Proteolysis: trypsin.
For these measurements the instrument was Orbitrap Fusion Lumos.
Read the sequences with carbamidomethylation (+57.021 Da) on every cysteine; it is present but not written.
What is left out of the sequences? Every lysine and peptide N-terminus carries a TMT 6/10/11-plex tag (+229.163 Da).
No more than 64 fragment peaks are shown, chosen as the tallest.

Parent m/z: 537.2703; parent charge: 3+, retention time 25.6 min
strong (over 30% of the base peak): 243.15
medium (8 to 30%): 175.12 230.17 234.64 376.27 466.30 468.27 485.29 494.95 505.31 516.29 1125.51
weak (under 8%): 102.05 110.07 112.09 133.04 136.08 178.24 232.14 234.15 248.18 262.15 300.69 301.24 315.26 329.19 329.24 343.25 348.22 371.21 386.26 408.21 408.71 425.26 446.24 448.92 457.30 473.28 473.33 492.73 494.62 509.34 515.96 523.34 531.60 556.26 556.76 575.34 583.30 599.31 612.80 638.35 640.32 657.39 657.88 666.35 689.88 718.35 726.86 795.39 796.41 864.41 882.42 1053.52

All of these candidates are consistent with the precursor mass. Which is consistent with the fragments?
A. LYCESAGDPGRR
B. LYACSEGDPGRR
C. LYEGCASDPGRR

A

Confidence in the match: very high
Annotated peaks:
| m/z | ion |
|---|---|
| 175.12 | y1+ +R |
| 485.29 | y4+ +PGR |
| 243.15 | y4++ |
| 408.21 | y8++ |
| 343.25 | b1+ +L |
| 666.35 | b3+ +YC |
| 795.39 | b4+ +E |
| 882.42 | b5+ +S |
| 1125.51 | b8+ +AGD |
| 718.35 | b11++ +PGR |
| 371.21 | y3-NH3+ |
| 468.27 | y4-NH3+ |
| 234.64 | y4-NH3++ |
| 640.32 | y6-NH3+ |
| 864.41 | b5-H2O+ |
| 315.26 | a1+ |
| 638.35 | a3+ |
| 531.60 | parent-NH3+++ |
| 102.05 | immonium E |
| 112.09 | immonium R-NH3 |
| 133.04 | immonium C(cam) |
| 136.08 | immonium Y |
| 230.17 | whole tag |